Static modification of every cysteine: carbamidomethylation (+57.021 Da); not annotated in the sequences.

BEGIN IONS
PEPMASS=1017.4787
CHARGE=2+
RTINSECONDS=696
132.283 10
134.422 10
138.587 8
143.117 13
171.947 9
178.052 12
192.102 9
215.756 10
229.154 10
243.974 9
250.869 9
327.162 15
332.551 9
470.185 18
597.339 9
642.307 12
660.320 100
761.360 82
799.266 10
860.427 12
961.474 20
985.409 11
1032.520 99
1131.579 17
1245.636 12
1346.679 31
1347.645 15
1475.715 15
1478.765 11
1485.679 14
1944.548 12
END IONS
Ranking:
1. EGSVDAETNVATVTPTEGEK [very likely]
Mods: none
Molecular formula: C83H136N22O37
Monoisotopic mass: 2032.9437 Da
Mass error: -0.4 ppm
Matched intensity: 68%
Cleavages seen: 9 of 19
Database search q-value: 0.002
Taxon: Dictyostelium discoideum
Neutral mass: 2032.943 Da
Residues the ladder does not order: E1-A6, P15-K20
Explained peaks: 660.320 -> y6, 761.360 -> y7 +T, 860.427 -> y8 +V, 961.474 -> y9 +T, 1032.520 -> y10 +A, 1131.579 -> y11 +V, 1245.636 -> y12 +N, 1346.679 -> y13 +T, 1475.715 -> y14 +E, 642.307 -> y6-18, 470.185 -> b5-18, 985.409 -> b10-17

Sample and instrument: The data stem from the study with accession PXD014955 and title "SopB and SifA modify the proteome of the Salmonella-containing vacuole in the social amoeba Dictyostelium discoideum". Species listed for the study: Dictyostelium discoideum and Salmonella enterica subsp. enterica serovar Typhimurium str. 14028S. Recorded for this sample: fraction: gel slice 7. Protein digestion was performed with trypsin. Recorded with HCD fragmentation (instrument: Q Exactive).